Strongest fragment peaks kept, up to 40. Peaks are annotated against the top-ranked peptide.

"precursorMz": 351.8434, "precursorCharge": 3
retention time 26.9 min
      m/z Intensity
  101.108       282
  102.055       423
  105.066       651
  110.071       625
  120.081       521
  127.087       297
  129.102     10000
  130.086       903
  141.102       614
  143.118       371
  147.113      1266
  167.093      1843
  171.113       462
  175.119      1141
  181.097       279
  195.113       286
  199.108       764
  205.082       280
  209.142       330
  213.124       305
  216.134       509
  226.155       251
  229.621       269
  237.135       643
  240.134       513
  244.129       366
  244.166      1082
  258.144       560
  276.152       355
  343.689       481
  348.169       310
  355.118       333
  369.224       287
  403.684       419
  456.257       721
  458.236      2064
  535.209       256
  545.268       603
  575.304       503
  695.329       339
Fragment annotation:
- y1-H2O, 129.102
- y1, 147.113
- y2, 244.166
- y1-NH3, 130.086
- imm(H), 110.071
- imm(E), 102.055
- y6-H2O 2+, 403.684
- y5, 695.329
- y5 2+, 348.169
- b2-NH3, 213.124
- imm(K), 101.108
- y2-H2O, 226.155
Interpretation: TKEPC[+57.0215]H[+57.0215]PK, probability 40% / something else, probability 60%
Observed mass: 1052.508 Da

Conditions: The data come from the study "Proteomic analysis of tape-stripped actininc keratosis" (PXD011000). organism=Homo sapiens. The sample: material: skin stratum corneum (tape strip); clinical group: actinic keratosis lesion. Enzymatic digestion was performed using trypsin. The peptide ions were fragmented by HCD; the mass spectrometer was Q Exactive.